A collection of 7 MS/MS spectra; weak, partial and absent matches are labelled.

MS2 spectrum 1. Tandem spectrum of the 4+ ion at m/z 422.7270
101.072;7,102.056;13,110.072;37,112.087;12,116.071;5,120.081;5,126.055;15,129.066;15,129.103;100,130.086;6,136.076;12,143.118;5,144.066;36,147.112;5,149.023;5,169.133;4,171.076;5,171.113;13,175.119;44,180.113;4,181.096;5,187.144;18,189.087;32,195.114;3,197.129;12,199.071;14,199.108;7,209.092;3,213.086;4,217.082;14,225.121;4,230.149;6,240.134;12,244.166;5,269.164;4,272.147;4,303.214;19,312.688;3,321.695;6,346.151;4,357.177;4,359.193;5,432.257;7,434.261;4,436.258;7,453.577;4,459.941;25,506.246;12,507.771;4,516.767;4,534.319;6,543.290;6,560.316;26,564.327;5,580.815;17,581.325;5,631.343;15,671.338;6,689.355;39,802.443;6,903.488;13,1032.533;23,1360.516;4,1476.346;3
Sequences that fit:
1. N[Deamidated]TLPTKETIEQEKR (0.99)
Mass error: +0.0 ppm
Intensity explained: 42%
Bond coverage: 12 of 13
Species: Homo sapiens
Measured neutral mass: 1686.879 Da
Peak identities: y1 (175.119), y2 (303.214), y3 (432.257), y4 (560.316), y5 (689.355), y6 (802.443), y7 (903.488), y8 (1032.533), y8++ (516.767), y9++ (580.815), y10++ (631.343), y11+++ (453.577), b2 (217.082), y4-NH3 (543.290), y4-NH3++ (272.147), b2-H2O (199.071), a2 (189.087), internal TKE (359.193), imm. Q (101.072), imm. E (102.056), imm. R-NH3 (112.087)

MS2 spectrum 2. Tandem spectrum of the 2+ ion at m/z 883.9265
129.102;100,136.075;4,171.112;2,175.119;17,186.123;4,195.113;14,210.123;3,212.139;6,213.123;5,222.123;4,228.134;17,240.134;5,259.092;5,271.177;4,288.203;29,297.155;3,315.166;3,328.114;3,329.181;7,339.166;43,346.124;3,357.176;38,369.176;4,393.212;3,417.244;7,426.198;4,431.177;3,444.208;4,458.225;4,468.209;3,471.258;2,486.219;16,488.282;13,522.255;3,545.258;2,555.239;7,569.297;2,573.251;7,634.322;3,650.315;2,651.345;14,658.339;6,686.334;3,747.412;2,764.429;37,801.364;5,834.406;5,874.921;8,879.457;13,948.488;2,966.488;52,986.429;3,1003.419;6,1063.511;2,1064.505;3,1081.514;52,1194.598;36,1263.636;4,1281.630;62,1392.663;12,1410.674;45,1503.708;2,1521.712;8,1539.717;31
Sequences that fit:
1. [Acetyl]-GKEESLDSDLYAELR (0.99)
Mass error: +0.8 ppm
Intensity explained: 78%
Bond coverage: 14 of 14
Species: Homo sapiens
Measured neutral mass: 1765.838 Da
Peak identities: y1 (175.119), y2 (288.203), y3 (417.244), y4 (488.282), y5 (651.345), y6 (764.429), y7 (879.457), y8 (966.488), y9 (1081.514), y10 (1194.598), y11 (1281.630), y12 (1410.674), y13 (1539.717), y14++ (834.406), b2 (228.134), b3 (357.176), b4 (486.219), b5 (573.251), b6 (686.334), b7 (801.364), b9 (1003.419), y2-NH3 (271.177), y4-NH3 (471.258), y5-NH3 (634.322), y9-H2O (1063.511), y12-H2O (1392.663), y13-H2O (1521.712), b2-H2O (210.123), b3-H2O (339.166), b4-H2O (468.209), b5-H2O (555.239), a3 (329.181), a4 (458.225), a5 (545.258), a6 (658.339), precursor-H2O++ (874.921), internal EE (259.092), internal EES-H2O (328.114), internal EES (346.124), internal LDSD (431.177), imm. Y (136.075), y9-H2O isotope (1064.505)

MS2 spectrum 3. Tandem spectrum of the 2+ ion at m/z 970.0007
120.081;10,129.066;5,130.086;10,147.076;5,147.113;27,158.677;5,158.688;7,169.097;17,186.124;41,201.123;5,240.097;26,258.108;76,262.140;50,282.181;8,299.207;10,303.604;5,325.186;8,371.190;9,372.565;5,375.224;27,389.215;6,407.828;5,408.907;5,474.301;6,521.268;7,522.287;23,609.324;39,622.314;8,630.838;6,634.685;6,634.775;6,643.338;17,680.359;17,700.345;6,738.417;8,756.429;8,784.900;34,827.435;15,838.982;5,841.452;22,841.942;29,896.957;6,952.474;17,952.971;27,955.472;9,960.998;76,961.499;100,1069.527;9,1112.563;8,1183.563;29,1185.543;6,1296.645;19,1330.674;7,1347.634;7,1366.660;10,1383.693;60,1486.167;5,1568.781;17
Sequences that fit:
1. EQIMVLNNK[Acetyl]FASFIDK (0.98)
Mass error: -2.7 ppm
Intensity explained: 57%
Bond coverage: 9 of 15
Species: Homo sapiens
Measured neutral mass: 1937.987 Da
Peak identities: y1 (147.113), y2 (262.140), y3 (375.224), y4 (522.287), y5 (609.324), y6 (680.359), y7 (827.435), y13++ (784.900), y14++ (841.452), b2 (258.108), b3 (371.190), b9 (1112.563), b11 (1330.674), b15++ (896.957), y1-NH3 (130.086), b2-H2O (240.097), b12-H2O++ (700.345), precursor-H2O++ (960.998), precursor-NH3++ (961.499), internal K[Acetyl]FA (389.215), imm. F (120.081)

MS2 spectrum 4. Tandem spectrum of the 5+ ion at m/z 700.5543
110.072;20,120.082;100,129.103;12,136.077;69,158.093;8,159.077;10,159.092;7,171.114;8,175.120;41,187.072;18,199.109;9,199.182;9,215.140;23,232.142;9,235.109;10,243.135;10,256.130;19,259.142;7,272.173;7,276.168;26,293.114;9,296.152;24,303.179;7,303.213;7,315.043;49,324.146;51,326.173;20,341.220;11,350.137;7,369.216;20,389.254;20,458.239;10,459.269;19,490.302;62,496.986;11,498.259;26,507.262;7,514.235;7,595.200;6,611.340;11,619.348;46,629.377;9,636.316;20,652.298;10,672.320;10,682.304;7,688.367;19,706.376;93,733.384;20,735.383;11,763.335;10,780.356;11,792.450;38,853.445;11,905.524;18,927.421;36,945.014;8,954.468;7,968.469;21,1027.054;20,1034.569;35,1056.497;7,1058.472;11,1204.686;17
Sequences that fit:
1. AKRALSSQHQARIEIESFYEGEDFSETLTR (0.90)
Mass error: +5.0 ppm
Intensity explained: 51%
Bond coverage: 9 of 29
Species: Homo sapiens
Measured neutral mass: 3497.735 Da
Peak identities: y1 (175.120), y2 (276.168), y3 (389.254), y4 (490.302), y5 (619.348), y6 (706.376), y7 (853.445), y8 (968.469), b18++ (1027.054), y1-NH3 (158.093), y2-NH3 (259.142), y6-H2O (688.367), b17-NH3++ (945.014), internal EG-CO (159.077), internal EG (187.072), internal TL (215.140), internal SF (235.109), internal IE (243.135), internal YE (293.114), internal YEG (350.137), imm. H (110.072), imm. F (120.082), imm. Y (136.077)

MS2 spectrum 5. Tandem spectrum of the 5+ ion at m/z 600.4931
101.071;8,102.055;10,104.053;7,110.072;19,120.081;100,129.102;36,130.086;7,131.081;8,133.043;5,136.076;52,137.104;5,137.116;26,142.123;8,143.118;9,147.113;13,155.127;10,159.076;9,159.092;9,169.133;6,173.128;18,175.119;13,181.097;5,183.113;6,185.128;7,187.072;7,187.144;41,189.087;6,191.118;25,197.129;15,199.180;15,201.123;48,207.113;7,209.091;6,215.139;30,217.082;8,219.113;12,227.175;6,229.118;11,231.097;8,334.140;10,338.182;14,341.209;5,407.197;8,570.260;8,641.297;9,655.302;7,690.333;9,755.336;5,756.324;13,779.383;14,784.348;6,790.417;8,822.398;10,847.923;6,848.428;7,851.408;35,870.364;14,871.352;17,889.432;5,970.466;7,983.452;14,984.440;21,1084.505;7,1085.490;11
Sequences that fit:
1. FADLSEAANRNN[Deamidated]DALRQAKQESTEYR (0.30)
2. FADLSEAAN[Deamidated]RNNDALRQAKQESTEYR (0.30)
3. FADLSEAANRN[Deamidated]NDALRQAKQESTEYR (0.25)
4. none of these (0.15)
Localization is not certain.
Species: Homo sapiens
Measured neutral mass: 2997.429 Da
Peak identities (top candidate): y1 (175.119), y2 (338.182), y5 (655.302), y6 (784.348), y13++ (790.417), y14++ (847.923), y20+++ (779.383), y21+++ (822.398), y22+++ (851.408), b2 (219.113), b3 (334.140), a2 (191.118), imm. Q (101.071), imm. E (102.055), imm. F (120.081), imm. Y (136.076), y14++ isotope (848.428)

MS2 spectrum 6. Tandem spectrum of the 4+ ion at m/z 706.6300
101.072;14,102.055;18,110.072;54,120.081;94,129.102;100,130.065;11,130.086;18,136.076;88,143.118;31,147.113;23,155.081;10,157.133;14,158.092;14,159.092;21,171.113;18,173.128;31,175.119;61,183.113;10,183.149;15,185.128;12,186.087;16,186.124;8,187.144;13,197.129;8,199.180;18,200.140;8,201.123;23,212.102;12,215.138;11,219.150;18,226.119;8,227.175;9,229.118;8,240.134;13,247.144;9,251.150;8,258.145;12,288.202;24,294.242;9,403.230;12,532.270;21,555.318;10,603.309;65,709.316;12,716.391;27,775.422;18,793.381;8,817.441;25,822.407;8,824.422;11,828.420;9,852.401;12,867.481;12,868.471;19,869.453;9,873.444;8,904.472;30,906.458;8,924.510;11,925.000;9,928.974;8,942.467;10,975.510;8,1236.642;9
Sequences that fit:
1. KKGGPSPGDVEAIKNAIANASTLAEVER via the M+1 peak (0.80)
2. KKGGPSPGDVEAIKNAIAN[Deamidated]ASTLAEVER (0.10)
The extra dalton could be deamidation or an isotope peak.
Species: Homo sapiens
Measured neutral mass: 2822.491 Da (M+1 peak)
Peak identities (top candidate): y1 (175.119), y3 (403.230), y4 (532.270), y5 (603.309), y6 (716.391), y7 (817.441), y8 (904.472), y9 (975.510), b2++ (129.102), b4++ (186.124), b6 (555.318), b9 (824.422), b16++ (775.422), b18++ (867.481), b19++ (924.510), y1-NH3 (158.092), b10-NH3 (906.458), internal GGP (212.102), imm. E (102.055)

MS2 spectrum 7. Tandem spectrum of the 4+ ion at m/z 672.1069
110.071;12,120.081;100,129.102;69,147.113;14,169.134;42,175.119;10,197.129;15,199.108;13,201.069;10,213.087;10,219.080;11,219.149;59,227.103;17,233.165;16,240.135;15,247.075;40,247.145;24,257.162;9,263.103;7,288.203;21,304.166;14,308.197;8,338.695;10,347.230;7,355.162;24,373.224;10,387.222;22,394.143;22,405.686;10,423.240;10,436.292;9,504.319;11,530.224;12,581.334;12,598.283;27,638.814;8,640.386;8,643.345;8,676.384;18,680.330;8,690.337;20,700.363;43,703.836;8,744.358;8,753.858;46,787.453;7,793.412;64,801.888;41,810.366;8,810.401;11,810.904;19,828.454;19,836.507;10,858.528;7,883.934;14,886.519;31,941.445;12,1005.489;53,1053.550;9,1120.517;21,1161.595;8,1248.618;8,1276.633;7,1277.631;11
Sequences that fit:
1. VFGFKPPIPVPEQKDPDPDFSTVK via the M+1 peak (0.90)
Intensity explained: 64%
Bond coverage: 14 of 23
Species: Homo sapiens
Measured neutral mass: 2684.398 Da (M+1 peak)
Peak identities: y1 (147.113), y3 (347.230), y5 (581.334), y7 (793.412), y9 (1005.489), y10 (1120.517), y11 (1248.618), y14++ (801.888), y19++ (1053.550), b2 (247.145), b3 (304.166), b6 (676.384), b6++ (338.695), b7++ (387.222), b8 (886.519), y1-H2O (129.102), y12-NH3++ (680.330), y13-H2O++ (744.358), a2 (219.149), a8 (858.528), internal PV-CO (169.134), internal PV (197.129), internal PE-CO (199.108), internal DP (213.087), internal PE (227.103), internal QK (257.162), internal DF (263.103), internal PPI (308.197), internal PEQ (355.162), internal FKP (373.224), internal KPPI (436.292), internal PPIPV (504.319), internal PEQKD (598.283), imm. F (120.081)

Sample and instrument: Sample species: Homo sapiens. The digestion used trypsin. Precursors were fragmented using HCD.